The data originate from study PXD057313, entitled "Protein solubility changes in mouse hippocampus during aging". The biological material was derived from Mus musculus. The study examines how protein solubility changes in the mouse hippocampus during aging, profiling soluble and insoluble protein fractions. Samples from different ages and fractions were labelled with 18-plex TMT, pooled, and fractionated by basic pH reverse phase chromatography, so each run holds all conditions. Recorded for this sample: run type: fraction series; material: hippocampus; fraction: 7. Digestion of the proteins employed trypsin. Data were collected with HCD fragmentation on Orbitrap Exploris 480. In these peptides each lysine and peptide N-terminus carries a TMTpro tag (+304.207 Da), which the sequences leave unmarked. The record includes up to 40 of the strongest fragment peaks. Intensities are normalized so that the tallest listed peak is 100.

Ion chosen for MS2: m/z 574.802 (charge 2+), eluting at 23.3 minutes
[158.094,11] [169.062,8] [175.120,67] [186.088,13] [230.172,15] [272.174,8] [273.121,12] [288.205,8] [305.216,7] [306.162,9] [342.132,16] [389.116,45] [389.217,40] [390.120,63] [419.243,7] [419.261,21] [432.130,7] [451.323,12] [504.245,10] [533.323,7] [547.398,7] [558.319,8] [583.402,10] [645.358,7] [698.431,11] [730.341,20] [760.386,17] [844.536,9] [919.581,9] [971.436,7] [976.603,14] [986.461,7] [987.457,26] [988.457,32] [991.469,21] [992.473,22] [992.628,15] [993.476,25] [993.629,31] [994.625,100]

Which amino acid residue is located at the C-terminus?
R = arginine.

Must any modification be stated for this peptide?
No modifications to list.

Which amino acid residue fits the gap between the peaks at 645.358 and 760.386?
The distance between the peaks is 115.028, which fits the residue mass of aspartate (D), 115.027.

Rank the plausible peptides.
NPEDVDR [0.95]

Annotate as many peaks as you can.
y1-NH3 (158.094), y1 (175.120), y2-NH3 (273.121), whole tag (305.216), internal PED (342.132), y3 (389.217), b1 (419.261), y4 (504.245), b3 (645.358), y6 (730.341), b4 (760.386)

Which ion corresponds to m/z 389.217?
m/z 389.217 is due to y3, that is, the last 3 residues (VDR), charge 1+.